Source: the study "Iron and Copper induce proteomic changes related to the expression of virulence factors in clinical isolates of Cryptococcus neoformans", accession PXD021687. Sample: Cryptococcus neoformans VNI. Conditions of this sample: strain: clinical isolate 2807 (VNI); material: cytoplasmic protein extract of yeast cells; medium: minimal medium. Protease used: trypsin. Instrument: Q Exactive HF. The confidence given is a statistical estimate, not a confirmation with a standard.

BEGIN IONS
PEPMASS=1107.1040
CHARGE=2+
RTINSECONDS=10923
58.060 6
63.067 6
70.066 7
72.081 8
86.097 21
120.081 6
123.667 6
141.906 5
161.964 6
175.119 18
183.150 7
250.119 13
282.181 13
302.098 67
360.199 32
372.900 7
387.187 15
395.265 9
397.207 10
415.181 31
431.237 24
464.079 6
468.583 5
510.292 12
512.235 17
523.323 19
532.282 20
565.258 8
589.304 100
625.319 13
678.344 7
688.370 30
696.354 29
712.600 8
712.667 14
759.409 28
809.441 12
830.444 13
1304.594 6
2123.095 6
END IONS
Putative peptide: DADLPLALQSVLFAAVGTAGQR
Estimated confidence: very high
Modifications: none; Calculated monoisotopic mass: 2212.1852 Da; Mass error: +3.7 ppm; Matched intensity: 82%; Protein: aldehyde dehydrogenase (NAD(+)) (CNAG_00735, J9VME7); Position in protein: 334-355; Species: Cryptococcus neoformans; Measured neutral mass: 2212.193 Da; Residues whose order the peaks leave open: D1-D3, Q9-F13, G20-Q21
Ions assigned:
- 70.066: immonium P
- 72.081: immonium V
- 86.097: immonium L/I
- 120.081: immonium F
- 175.119: y1
- 282.181: int PLA
- 302.098: b3
- 360.199: y3
- 387.187: a4
- 395.265: int LPLA
- 397.207: int ADLP
- 415.181: b4
- 431.237: y4
- 512.235: b5
- 523.323: int PLALQ
- 532.282: y5
- 589.304: y6
- 625.319: b6
- 678.344: b7-H2O
- 688.370: y7
- 696.354: b7
- 759.409: y8
- 809.441: b8
- 830.444: y9